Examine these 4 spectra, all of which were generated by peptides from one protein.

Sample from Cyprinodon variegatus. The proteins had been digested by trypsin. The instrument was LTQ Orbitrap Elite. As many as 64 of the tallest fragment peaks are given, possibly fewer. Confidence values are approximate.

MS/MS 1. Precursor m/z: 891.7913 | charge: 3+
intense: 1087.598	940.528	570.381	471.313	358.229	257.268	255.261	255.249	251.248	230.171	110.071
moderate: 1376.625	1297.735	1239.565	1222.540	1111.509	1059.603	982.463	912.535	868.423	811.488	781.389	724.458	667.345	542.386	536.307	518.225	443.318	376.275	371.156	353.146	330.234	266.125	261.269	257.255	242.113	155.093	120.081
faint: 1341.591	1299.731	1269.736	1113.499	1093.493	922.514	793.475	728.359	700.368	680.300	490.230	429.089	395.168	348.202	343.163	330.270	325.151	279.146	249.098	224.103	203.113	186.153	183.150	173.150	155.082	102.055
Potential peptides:
#1 (tmt)-QLVPGSEFPLHQENSNMC(cam)K(tmt), probability 99%
Assignments:
m/z 570.381: b3
m/z 471.313: b2
m/z 110.071: imm. H
m/z 358.229: b1
m/z 230.171: tag ion
m/z 940.528: b7
m/z 1087.598: b8
m/z 120.081: imm. F
m/z 536.307: y2
m/z 1111.509: y7
m/z 542.386: a3
m/z 982.463: y6
m/z 1376.625: y9
m/z 1222.540: y8-NH3
m/z 371.156: internal-PGSE
m/z 266.125: internal-HQ
m/z 330.234: a1
m/z 443.318: a2
m/z 376.275: y1
m/z 667.345: y3
m/z 868.423: y5
m/z 912.535: a7
m/z 1297.735: b10
m/z 781.389: y4
m/z 811.488: b6
m/z 1239.565: y8
m/z 1059.603: a8
m/z 242.113: internal-PGS
m/z 518.225: internal-PGSEF
m/z 724.458: b5
m/z 348.202: internal-PLH
m/z 224.103: internal-PGS-H2O
m/z 155.082: internal-PG
m/z 1093.493: y7-H2O
m/z 680.300: y9-NH3^2
m/z 102.055: imm. E
m/z 793.475: b6-H2O
m/z 1269.736: a10
m/z 395.168: internal-HQE
m/z 922.514: b7-H2O

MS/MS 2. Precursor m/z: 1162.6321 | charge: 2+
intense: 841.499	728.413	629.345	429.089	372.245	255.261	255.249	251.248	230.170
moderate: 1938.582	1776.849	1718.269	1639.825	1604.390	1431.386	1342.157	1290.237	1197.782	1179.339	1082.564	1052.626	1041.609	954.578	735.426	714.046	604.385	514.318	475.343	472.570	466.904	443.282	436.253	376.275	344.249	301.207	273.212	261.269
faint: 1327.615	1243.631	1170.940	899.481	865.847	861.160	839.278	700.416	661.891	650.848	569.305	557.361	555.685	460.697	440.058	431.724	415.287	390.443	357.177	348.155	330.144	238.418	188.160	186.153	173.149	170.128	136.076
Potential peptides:
#1 (tmt)-AAAADVILSSNPSYMEVK(tmt), probability 99%
Assignments:
m/z 629.345: b5
m/z 728.413: b6
m/z 230.170: tag ion
m/z 841.499: b7
m/z 372.245: b2
m/z 443.282: b3
m/z 1082.564: y7
m/z 376.275: y1
m/z 301.207: b1
m/z 954.578: b8
m/z 475.343: y2
m/z 273.212: a1
m/z 514.318: b4
m/z 344.249: a2
m/z 604.385: y3
m/z 735.426: y4
m/z 1041.609: b9
m/z 700.416: a6
m/z 415.287: a3
m/z 357.177: internal-AADV
m/z 330.144: internal-PSY-H2O
m/z 348.155: internal-PSY
m/z 136.076: imm. Y

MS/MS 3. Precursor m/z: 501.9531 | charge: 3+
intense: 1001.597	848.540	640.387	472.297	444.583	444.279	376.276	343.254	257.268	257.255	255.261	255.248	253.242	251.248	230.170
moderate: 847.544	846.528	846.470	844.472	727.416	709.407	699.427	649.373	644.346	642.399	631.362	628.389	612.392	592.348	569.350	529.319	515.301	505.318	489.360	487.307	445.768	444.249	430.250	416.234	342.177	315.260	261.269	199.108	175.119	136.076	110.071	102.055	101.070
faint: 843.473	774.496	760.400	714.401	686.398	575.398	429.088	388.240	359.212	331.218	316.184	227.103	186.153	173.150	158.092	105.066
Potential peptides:
#1 (tmt)-IEPASQGSEK(tmt), probability 99%
Assignments:
m/z 472.297: b2
m/z 230.170: tag ion
m/z 376.276: y1
m/z 343.254: b1
m/z 640.387: b4
m/z 649.373: y4
m/z 612.392: a4
m/z 315.260: a1
m/z 569.350: b3
m/z 631.362: y4-H2O
m/z 505.318: y2
m/z 487.307: y2-H2O
m/z 101.070: imm. Q
m/z 727.416: b5
m/z 592.348: y3
m/z 709.407: b5-H2O
m/z 102.055: imm. E
m/z 699.427: a5
m/z 760.400: y5-NH3
m/z 316.184: y4-H2O^2

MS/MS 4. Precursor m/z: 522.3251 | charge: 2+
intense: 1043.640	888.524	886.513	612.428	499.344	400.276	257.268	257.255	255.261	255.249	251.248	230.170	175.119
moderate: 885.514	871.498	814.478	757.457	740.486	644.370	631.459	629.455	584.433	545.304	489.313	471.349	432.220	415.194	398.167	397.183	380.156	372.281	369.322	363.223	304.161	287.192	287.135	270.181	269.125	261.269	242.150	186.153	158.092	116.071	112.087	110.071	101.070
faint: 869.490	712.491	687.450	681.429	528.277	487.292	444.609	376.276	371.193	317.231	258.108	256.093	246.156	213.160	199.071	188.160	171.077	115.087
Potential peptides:
#1 (tmt)-GLVLQER, probability 99%
Assignments:
m/z 1043.640: p
m/z 499.344: b3
m/z 400.276: b2
m/z 175.119: y1
m/z 612.428: b4
m/z 230.170: tag ion
m/z 372.281: a2
m/z 471.349: a3
m/z 158.092: y1-NH3
m/z 287.192: b1
m/z 545.304: y4
m/z 740.486: b5
m/z 415.194: y3-NH3
m/z 287.135: y2-NH3
m/z 644.370: y5
m/z 101.070: imm. Q
m/z 304.161: y2
m/z 584.433: a4
m/z 757.457: y6
m/z 432.220: y3
m/z 112.087: imm. R-NH3
m/z 528.277: y4-NH3
m/z 371.193: internal-LQE
m/z 712.491: a5

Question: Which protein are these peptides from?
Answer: Microsomal triglyceride transfer protein (A0A3Q2CVG4).

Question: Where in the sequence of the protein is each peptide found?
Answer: IEPASQGSEK (92-101), GLVLQER (389-395), AAAADVILSSNPSYMEVK (544-561), QLVPGSEFPLHQENSNMCK (864-882).

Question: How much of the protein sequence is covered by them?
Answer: 54 of 889 residues covered (6%).